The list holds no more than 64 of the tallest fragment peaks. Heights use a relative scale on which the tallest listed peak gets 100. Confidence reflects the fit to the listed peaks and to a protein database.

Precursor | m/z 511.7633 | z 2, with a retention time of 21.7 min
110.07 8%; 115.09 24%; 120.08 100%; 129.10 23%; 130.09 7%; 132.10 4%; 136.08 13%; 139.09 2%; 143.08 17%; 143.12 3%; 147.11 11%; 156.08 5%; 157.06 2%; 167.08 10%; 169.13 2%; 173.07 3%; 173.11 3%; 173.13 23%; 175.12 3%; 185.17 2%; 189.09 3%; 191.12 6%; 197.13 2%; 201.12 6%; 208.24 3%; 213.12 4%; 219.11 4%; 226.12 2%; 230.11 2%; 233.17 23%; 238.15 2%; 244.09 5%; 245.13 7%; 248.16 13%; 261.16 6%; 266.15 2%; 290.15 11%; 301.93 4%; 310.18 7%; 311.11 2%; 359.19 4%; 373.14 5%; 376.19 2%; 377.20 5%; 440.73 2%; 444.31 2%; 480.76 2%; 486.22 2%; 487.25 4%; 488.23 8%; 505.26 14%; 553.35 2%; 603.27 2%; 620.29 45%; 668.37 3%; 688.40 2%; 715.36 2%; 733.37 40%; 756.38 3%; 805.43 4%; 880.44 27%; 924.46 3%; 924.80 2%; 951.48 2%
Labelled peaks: 115.09 = a2 | 120.08 = immonium F | 129.10 = y1-18 | 130.09 = y1-17 | 143.08 = b2 | 147.11 = y1 | 191.12 = internal AF-28 | 219.11 = internal AF | 233.17 = internal FL-28 | 244.09 = internal DQ | 248.16 = y2 | 261.16 = internal FL | 290.15 = b3 | 359.19 = y3-18 | 373.14 = internal DQE | 376.19 = internal FLD | 377.20 = y3 | 440.73 = y7^2 | 486.22 = internal LDQE | 487.25 = y4-18 | 488.23 = y4-17 | 505.26 = y4 | 603.27 = y5-17 | 620.29 = y5 | 715.36 = y6-18 | 733.37 = y6 | 880.44 = y7 | 951.48 = y8
Interpretation: AAFLDQETK (99%)
Mods: none
Formula: C45H71N11O16
Error: +3.9 ppm
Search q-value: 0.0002
Order taken from the database: none

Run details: Enzymatic digestion was performed using trypsin. Acquired on Q Exactive with HCD.